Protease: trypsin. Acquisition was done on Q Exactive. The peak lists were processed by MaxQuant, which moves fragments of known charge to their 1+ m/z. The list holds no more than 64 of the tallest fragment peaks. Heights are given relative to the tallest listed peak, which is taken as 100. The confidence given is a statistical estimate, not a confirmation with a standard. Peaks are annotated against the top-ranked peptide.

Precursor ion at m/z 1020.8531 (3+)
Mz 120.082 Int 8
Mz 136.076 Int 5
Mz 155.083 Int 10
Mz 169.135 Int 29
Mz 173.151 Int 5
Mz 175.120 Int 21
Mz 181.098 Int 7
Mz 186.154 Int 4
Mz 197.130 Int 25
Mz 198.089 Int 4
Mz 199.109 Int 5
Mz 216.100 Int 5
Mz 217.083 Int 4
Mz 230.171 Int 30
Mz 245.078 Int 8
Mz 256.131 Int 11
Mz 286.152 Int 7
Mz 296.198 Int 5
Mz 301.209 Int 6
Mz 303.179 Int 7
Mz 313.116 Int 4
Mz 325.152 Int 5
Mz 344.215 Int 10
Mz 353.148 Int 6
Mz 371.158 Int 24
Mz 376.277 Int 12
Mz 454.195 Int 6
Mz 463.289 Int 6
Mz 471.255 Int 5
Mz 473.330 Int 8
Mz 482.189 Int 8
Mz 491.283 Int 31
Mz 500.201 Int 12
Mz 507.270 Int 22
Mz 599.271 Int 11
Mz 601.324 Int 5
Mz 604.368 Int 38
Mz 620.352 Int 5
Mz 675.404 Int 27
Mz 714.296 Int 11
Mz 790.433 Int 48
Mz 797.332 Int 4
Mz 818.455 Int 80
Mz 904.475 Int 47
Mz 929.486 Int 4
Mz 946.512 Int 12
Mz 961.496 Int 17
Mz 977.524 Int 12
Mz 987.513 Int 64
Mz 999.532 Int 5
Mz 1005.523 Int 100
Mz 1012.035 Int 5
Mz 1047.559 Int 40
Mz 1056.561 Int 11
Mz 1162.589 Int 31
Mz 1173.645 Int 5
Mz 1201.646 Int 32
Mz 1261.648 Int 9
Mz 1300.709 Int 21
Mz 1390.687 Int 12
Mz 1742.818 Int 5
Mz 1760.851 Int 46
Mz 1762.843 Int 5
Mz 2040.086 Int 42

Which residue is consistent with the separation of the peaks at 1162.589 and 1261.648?
The difference is 99.059, which corresponds to valine (V), residue mass 99.068.

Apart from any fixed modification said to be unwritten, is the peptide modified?
Yes, it is modified: a TMT 6/10/11-plex tag on the N-terminus.

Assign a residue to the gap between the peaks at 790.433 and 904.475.
Delta = 114.042; match: asparagine (N) (residue mass 114.043).

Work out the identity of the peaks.
Imm-F at 120.082; internal-PG at 155.083; internal-PV-CO at 169.135; y1 at 175.120; internal-TP-H2O at 181.098; internal-PV at 197.130; internal-NT-H2O at 198.089; internal-TP at 199.109; internal-NT at 216.100; internal-TD at 217.083; cleaved tag at 230.171; internal-DE at 245.078; internal-PGT at 256.131; y2-NH3 at 286.152; internal-PVV at 296.198; y2 at 303.179; b1 at 344.215; internal-PGTD at 371.158; a2 at 463.289; b2 at 491.283; internal-PGTDE at 500.201; y4 at 507.270; internal-PGTDEV at 599.271; b3 at 604.368; y5 at 620.352; b4 at 675.404; b5 at 790.433; y7 at 818.455; b6 at 904.475; y8-NH3 at 929.486; y8 at 946.512; a7 at 977.524; b7-H2O at 987.513; b7 at 1005.523; y9 at 1047.559; y10 at 1162.589; a9 at 1173.645; b9 at 1201.646; y11 at 1261.648; b10 at 1300.709; y16 at 1760.851

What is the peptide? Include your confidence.
[TMT6plex]-NFIADNTPVVPGTDEVDTQPTLGFQR (confident, 99%)

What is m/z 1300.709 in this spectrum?
Peak m/z 1300.709 -> b10: the first 10 residues (NFIADNTPVV), charge 1+.